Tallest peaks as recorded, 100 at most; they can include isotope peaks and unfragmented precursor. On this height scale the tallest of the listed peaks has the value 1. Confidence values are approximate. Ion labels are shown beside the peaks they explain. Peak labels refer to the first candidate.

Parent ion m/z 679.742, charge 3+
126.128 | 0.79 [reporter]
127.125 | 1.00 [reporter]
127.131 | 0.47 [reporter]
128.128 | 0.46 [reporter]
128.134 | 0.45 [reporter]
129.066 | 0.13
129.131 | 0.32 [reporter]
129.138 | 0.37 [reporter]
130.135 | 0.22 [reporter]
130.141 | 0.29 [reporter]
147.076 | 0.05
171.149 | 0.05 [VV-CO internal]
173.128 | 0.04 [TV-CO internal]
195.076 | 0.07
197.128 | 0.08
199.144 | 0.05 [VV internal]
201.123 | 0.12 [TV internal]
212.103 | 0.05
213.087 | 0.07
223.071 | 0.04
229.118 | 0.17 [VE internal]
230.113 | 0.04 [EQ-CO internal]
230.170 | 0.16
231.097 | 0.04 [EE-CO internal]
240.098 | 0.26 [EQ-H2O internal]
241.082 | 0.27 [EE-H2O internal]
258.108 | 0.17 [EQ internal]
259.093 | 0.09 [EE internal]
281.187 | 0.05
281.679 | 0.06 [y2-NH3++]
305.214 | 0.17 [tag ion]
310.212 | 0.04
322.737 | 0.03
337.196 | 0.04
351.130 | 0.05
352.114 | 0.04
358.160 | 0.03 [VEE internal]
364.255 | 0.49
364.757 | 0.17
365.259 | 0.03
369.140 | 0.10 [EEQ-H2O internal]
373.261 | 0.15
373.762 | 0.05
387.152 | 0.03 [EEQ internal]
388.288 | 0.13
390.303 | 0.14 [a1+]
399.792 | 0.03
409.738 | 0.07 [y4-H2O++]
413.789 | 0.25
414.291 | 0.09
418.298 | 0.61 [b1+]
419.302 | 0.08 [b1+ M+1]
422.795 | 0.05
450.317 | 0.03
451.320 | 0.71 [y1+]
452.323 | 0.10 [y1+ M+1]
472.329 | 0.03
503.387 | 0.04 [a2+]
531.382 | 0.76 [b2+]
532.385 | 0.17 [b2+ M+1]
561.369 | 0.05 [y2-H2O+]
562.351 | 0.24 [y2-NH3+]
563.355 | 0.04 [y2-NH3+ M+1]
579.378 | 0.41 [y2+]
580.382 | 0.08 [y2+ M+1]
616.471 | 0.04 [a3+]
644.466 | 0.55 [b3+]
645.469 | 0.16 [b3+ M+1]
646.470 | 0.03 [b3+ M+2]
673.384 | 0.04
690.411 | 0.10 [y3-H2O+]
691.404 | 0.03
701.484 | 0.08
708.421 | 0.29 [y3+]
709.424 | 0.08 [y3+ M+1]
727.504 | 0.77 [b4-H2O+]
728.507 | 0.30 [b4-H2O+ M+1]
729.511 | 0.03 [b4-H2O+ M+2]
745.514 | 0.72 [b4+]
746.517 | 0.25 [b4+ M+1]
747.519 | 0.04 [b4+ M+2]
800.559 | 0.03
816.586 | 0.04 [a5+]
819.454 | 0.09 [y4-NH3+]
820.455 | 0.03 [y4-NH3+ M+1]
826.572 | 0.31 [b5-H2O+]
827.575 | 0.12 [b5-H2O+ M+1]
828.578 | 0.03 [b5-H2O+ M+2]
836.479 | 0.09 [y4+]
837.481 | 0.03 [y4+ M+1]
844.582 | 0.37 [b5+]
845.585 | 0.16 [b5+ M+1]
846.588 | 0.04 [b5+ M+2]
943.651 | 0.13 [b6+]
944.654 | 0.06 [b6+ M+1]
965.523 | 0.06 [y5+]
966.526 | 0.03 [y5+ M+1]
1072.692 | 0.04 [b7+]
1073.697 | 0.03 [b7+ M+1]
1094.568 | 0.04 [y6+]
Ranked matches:
1) [TMTpro]-IIITVVEEQEQK[TMTpro], 0.99
PTMs: a TMTpro tag on the N-terminus and a TMTpro tag on K12 | Bonds covered: 11 of 11 | Observed mass: 2036.204 Da | Stretches of unproven order: none

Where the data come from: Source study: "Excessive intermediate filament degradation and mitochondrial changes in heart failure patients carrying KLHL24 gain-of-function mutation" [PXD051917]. The sample was prepared from Homo sapiens. enzyme=trypsin. Fragmentation was carried out by HCD, with Orbitrap Exploris 480 as the instrument.